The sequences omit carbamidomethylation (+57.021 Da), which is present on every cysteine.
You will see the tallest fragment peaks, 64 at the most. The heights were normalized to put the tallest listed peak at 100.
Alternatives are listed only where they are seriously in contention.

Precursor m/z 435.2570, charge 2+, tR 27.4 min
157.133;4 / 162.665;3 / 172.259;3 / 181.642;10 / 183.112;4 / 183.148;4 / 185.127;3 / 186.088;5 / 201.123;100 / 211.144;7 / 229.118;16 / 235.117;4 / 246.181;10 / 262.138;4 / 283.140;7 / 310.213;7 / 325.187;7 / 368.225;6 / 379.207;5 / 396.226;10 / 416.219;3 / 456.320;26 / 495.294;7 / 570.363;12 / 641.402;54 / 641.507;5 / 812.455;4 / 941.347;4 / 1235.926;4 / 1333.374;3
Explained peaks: 183.148 [int PI-CO], 186.088 [int AN], 201.123 [a2], 211.144 [int PI], 229.118 [b2], 246.181 [y2], 283.140 [int ANP], 310.213 [int PIV], 325.187 [int NPI], 396.226 [int LANP], 456.320 [y4], 570.363 [y5], 641.402 [y6]
Sequence: DLANPIVK (prob. 98%)
Modifications: none; Monoisotopic mass: 868.5018 Da; Matched intensity: 78%; Backbone bonds with an ion: 4 of 7; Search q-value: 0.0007; Protein: Midasin (MDN1, Q12019); Order not shown by the fragments: D1-L2, P5-I6, V7-K8

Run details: Species of origin: Saccharomyces cerevisiae. Recorded for this sample: strain: BY4741; material: isolated vacuoles; genotype: vps35 deletion; time: stationary phase. Digestion enzyme: trypsin. The instrument in this experiment was Orbitrap Eclipse; ions were fragmented by HCD.